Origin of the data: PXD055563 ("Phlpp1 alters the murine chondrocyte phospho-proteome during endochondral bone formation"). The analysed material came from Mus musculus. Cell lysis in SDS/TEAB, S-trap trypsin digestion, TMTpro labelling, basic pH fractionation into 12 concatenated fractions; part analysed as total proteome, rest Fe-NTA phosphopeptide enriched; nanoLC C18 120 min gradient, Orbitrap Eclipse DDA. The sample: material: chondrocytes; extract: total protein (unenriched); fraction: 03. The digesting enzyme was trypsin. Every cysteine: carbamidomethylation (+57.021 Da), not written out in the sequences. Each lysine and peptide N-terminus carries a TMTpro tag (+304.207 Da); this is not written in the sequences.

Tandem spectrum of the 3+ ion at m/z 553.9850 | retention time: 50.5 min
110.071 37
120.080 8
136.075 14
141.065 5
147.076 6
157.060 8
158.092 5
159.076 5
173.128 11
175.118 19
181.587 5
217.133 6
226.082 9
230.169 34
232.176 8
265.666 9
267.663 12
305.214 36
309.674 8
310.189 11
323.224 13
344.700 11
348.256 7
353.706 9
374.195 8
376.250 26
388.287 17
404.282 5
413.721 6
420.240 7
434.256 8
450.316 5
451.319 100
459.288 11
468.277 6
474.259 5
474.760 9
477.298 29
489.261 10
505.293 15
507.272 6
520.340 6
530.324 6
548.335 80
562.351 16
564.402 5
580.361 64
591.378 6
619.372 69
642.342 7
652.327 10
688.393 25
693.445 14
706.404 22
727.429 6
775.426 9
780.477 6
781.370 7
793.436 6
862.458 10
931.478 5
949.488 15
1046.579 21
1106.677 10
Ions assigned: y1+ at 451.319 | b3+ at 548.335 | b4+ at 619.372 | y2+ at 580.361 | whole tag at 305.214 | b2+ at 477.298 | b1+ at 376.250 | b5-H2O+ at 688.393 | b5+ at 706.404 | y2-H2O+ at 562.351 | b8-H2O+ at 949.488 | y3+ at 693.445 | b2-H2O+ at 459.288 | b7-H2O+ at 862.458 | b6-H2O+ at 775.426 | y5++ at 434.256 | a1+ at 348.256 | b6+ at 793.436 | a4+ at 591.378 | b3-H2O+ at 530.324 | y4+ at 780.477 | a3+ at 520.340 | AS internal at 159.076 | AS-H2O internal at 141.065
Top hit: ATAASSSSLEK [99%]
Modified residues: only the fixed ones | Calculated monoisotopic mass: 1658.9336 Da | Mass error: -0.3 ppm | Matched intensity: 58% | Bonds covered: 10 of 10 | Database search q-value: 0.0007 | Measured neutral mass: 1658.933 Da | Order not shown by the fragments: none